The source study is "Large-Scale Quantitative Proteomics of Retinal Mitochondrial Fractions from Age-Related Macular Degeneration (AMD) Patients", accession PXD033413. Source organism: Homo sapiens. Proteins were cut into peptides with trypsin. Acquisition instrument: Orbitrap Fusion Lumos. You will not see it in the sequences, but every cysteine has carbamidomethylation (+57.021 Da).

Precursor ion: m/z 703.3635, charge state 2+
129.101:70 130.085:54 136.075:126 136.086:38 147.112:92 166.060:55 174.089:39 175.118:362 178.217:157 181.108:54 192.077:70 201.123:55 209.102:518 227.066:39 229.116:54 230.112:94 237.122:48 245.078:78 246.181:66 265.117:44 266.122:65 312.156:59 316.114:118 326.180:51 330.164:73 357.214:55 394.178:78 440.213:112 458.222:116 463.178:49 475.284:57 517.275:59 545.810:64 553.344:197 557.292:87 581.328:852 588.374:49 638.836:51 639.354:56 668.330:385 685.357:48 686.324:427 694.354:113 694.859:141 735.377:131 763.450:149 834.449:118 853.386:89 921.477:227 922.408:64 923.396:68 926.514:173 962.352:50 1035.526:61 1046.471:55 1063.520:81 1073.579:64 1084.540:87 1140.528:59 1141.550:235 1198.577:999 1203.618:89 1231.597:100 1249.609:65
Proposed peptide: EDAFYARPLPAR
Estimated probability: 99%
Chemical formula: C64H96N18O18; Monoisotopic mass: 1404.7150 Da; Error: -1.8 ppm; Intensity explained: 36%; Bonds covered: 7 of 11; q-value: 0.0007; Protein match: Membrane-bound acylglycerophosphatidylinositol O-acyltransferase MBOAT7 (MBOAT7, Q96N66); Order taken from the database: Y5-R7, P8-L9, P10-A11
Interpreted peaks: 136.08 = immonium Y, 175.12 = y1, 227.07 = b2-H2O, 245.08 = b2, 316.11 = b3, 326.18 = y3-NH3, 463.18 = b4, 545.81 = y9²⁺, 553.34 = y5, 581.33 = y10²⁺, 638.84 = y11²⁺, 694.35 = prec-H2O²⁺, 694.86 = prec-NH3²⁺, 763.45 = y7-NH3, 853.39 = b7, 926.51 = y8-NH3, 1035.53 = a9, 1063.52 = b9, 1073.58 = y9-NH3, 1203.62 = a11, 1231.60 = b11